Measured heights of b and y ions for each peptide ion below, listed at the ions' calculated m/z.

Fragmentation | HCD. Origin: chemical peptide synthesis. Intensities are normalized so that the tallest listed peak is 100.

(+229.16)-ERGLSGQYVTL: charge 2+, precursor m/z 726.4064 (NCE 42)
132.102 9 y1
233.150 26 y2
359.213 5 b1
386.729 3 b5(2+)
415.240 11 b6(2+)
479.269 100 b7(2+)
515.314 5 b2
547.304 28 y10(2+)
560.801 34 b8(2+)
572.335 2 b3
610.335 5 b9(2+)
772.451 2 b5
829.473 10 b6
957.531 26 b7
1093.600 11 y10
1120.595 8 b8

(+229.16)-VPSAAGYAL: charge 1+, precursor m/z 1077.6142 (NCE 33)
203.139 2 y2
329.239 100 b1
426.291 4 b2
494.261 1 y5
513.323 12 b3
565.298 1 y6
584.361 21 b4
655.398 19 b5
712.419 16 b6
749.383 30 y8
875.482 18 b7
946.520 11 b8

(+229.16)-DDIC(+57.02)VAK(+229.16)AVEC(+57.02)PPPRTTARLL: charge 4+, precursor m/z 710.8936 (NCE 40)
132.102 16 y1
245.186 6 y2
345.197 59 b1
460.224 100 b2
512.817 5 y9(2+)
561.343 22 y10(2+)
573.308 51 b3
630.855 65 b7(2+)
641.358 36 y11(2+)
666.373 78 b8(2+)
674.420 14 y6
703.412 6 y17(3+)
715.908 30 b9(2+)
733.339 56 b4
755.414 13 y13(2+)
756.755 10 y18(3+)
780.429 41 b10(2+)
790.932 14 y14(2+)
794.450 17 y19(3+)
814.096 6 b18(3+)
832.407 24 b5
832.792 6 y20(3+)
860.444 41 b11(2+)
903.444 19 b6
1005.080 8 y16(2+)
1220.640 6 b18(2+)

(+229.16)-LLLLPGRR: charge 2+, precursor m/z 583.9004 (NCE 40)
175.119 100 y1
331.220 3 y2
343.254 55 b1
456.338 64 b2
485.294 7 y4
496.845 4 b7(2+)
569.422 71 b3
598.378 3 y5
682.506 37 b4
711.462 4 y6
824.547 6 y7
836.581 5 b6

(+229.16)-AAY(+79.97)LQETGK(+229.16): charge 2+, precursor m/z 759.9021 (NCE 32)
301.207 82 b1
372.244 49 b2
376.276 100 y1
433.297 44 y2
534.345 49 y3
615.274 43 b3
663.387 37 y4
728.358 30 b4
791.446 34 y5
856.417 28 b5
904.530 20 y6
985.459 26 b6
1086.507 12 b7
1147.560 10 y7
1218.597 21 y8